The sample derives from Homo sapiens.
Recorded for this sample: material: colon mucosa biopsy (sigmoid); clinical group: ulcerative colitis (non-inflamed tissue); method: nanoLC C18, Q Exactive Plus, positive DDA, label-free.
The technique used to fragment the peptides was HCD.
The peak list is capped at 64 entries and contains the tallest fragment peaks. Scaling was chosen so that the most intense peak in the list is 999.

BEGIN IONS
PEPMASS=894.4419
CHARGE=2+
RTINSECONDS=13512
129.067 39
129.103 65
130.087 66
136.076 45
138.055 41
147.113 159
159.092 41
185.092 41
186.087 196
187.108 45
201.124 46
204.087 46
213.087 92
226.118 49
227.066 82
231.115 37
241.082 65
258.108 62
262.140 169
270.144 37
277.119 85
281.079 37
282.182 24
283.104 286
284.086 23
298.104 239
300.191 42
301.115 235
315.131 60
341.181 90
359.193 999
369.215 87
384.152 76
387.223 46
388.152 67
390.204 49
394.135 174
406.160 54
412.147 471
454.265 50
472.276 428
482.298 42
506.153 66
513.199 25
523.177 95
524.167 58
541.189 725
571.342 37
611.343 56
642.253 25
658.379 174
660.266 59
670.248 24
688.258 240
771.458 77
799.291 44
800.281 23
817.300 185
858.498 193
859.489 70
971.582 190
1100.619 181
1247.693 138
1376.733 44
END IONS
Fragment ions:
  147.113 y1 +K
  262.140 y2 +D
  359.193 y3 +P
  472.276 y4 +L
  571.342 y5 +V
  658.379 y6 +S
  771.458 y7 +I
  858.498 y8 +S
  971.582 y9 +L
  1100.619 y10 +E
  1247.693 y11 +F
  1376.733 y12 +E
  227.066 b2 +[-17.0265]-QD
  284.086 b3 +G
  412.147 b4 +Q
  541.189 b5 +E
  688.258 b6 +F
  817.300 b7 +E
  129.103 y1-H2O
  130.087 y1-NH3
  341.181 y3-H2O
  454.265 y4-H2O
  394.135 b4-H2O
  523.177 b5-H2O
  524.167 b5-NH3
  670.248 b6-H2O
  799.291 b7-H2O
  800.281 b7-NH3
  384.152 a4
  660.266 a6
  185.092 internal PD-CO
  186.087 internal GQ
  187.108 internal SV
  201.124 internal LS
  213.087 internal PD
  258.108 internal QE
  277.119 internal EF
  282.182 internal ISV-H2O
  300.191 internal ISV
  301.115 internal DGQ
  315.131 internal GQE
  387.223 internal SISV
  388.152 internal EFE-H2O
  390.204 internal FEL
  406.160 internal EFE
Peptide call: [-17.0265]-QDGQEFELSISVLPDK - confident, 99%
Modifications: cyclisation to pyroglutamate on the N-terminus | Precursor error: +3.8 ppm | Protein: Galectin-10 (CLC, Q05315) | Residues: 84-99 | Observed mass: 1786.869 Da | Order not shown by the fragments: Q1-D2